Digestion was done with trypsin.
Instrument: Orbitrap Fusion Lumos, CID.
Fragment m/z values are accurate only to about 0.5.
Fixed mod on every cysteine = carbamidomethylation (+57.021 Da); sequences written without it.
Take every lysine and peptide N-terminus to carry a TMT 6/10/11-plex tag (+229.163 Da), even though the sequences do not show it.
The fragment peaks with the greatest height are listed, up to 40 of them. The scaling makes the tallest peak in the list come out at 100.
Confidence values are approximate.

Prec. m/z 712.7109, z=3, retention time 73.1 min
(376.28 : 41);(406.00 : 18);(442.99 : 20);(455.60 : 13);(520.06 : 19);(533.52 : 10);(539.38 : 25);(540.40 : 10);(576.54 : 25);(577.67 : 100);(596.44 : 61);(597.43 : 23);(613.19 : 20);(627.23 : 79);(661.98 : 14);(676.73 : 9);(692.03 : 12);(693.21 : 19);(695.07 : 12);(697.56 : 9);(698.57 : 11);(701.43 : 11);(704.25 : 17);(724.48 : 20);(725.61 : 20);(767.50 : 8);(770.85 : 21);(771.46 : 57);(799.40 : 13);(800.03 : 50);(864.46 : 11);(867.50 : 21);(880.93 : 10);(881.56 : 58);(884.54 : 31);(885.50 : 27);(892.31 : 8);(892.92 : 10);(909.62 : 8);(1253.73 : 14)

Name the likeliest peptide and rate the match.
GHTTALVEDVCQGYK, secure

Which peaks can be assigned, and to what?
* 577.67 = b9 2+
* 627.23 = b10 2+
* 596.44 = y3
* 376.28 = y1
* 884.54 = y5
* 539.38 = y2
* 597.43 = y3 M+1
* 867.50 = y5-NH3
* 770.85 = b12 2+
* 724.48 = y4
* 442.99 = y5 2+
* 520.06 = b8 2+
* 406.00 = b6 2+
* 799.40 = b13 2+
* 455.60 = b7 2+
* 540.40 = y2 M+1
* 880.93 = b14 2+
* 697.56 = b5
* 909.62 = b7

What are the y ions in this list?
y1, y2, y3, y4 and y5.

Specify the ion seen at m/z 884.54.
The ion y5 gives the peak at m/z 884.54; it corresponds to the last 5 residues (CQGYK), charge 1+.